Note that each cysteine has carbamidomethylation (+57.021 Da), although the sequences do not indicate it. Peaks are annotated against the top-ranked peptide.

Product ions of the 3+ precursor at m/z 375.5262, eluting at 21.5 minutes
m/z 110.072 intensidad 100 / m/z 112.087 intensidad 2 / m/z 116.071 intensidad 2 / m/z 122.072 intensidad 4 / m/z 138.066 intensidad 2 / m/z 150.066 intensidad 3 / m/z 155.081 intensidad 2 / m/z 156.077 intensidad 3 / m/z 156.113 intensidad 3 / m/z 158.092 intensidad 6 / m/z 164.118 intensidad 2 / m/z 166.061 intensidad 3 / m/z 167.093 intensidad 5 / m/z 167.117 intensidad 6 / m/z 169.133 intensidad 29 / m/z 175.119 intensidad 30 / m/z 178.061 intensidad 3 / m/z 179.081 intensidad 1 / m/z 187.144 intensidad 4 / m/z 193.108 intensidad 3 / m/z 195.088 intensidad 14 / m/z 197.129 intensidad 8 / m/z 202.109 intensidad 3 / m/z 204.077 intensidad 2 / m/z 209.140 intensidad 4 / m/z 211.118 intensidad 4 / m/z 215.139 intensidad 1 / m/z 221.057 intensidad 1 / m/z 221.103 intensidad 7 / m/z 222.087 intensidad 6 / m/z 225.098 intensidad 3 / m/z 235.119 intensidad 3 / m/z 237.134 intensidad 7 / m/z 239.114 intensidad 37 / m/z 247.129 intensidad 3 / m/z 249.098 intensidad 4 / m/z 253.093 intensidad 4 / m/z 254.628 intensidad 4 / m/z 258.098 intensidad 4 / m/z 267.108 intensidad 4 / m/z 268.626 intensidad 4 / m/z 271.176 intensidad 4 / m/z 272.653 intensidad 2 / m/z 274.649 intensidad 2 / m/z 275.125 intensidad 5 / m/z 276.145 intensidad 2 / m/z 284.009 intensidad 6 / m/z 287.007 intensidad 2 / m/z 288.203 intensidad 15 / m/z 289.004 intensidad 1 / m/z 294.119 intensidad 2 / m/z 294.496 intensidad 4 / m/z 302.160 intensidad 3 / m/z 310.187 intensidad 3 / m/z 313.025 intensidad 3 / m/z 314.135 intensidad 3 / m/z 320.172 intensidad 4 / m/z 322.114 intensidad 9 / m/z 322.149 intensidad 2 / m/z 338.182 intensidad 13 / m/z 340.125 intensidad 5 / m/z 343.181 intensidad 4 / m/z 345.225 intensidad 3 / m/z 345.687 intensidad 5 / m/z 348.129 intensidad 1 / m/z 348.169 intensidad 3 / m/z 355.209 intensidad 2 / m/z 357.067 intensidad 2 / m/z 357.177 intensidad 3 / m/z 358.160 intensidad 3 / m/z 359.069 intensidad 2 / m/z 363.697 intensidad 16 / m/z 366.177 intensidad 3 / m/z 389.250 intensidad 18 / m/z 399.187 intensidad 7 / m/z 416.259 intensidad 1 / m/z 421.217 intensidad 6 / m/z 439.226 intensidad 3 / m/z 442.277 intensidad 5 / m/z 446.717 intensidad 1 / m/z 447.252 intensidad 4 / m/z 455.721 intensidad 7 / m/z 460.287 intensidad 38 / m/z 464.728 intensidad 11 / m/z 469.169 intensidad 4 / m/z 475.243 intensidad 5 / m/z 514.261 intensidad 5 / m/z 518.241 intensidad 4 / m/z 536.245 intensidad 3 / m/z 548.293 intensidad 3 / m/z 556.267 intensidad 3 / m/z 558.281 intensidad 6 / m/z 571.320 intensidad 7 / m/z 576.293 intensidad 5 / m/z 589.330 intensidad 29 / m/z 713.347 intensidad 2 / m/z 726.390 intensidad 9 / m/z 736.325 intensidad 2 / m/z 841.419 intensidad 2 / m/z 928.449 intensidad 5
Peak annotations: 175.119 = y_1, 288.203 = y_2, 389.250 = y_3, 460.287 = y_4, 589.330 = y_5, 726.390 = y_6, 363.697 = y_6^2+, 841.419 = y_7, 928.449 = y_8, 464.728 = y_8^2+, 514.261 = y_9^2+, 197.129 = b_2, 399.187 = b_4, 536.245 = b_5, 268.626 = b_5^2+, 736.325 = b_7, 158.092 = y_1-NH3, 271.176 = y_2-NH3, 442.277 = y_4-H2O, 571.320 = y_5-H2O, 455.721 = y_8-H2O^2+, 518.241 = b_5-H2O, 169.133 = a_2, 187.144 = int(TL-CO), 215.139 = int(TL), 225.098 = int(DH-CO), 239.114 = int(HE-CO), 249.098 = int(HE-H2O), 253.093 = int(DH), 267.108 = int(HE), 322.114 = int(SDH-H2O), 340.125 = int(SDH), 469.169 = int(SDHE), 110.072 = imm. H, 112.087 = imm. R-NH3
Sequence: PVSDHEATLR
Reliability: 99%
Also possible: none
Chemical formula: C47H77N15O17 | Monoisotopic mass: 1123.5622 Da | Share of listed intensity explained: 66% | Precursor neutral mass: 1123.557 Da | Residues whose order the peaks leave open: none

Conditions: Sample organism: Homo sapiens. Fragmentation used: HCD.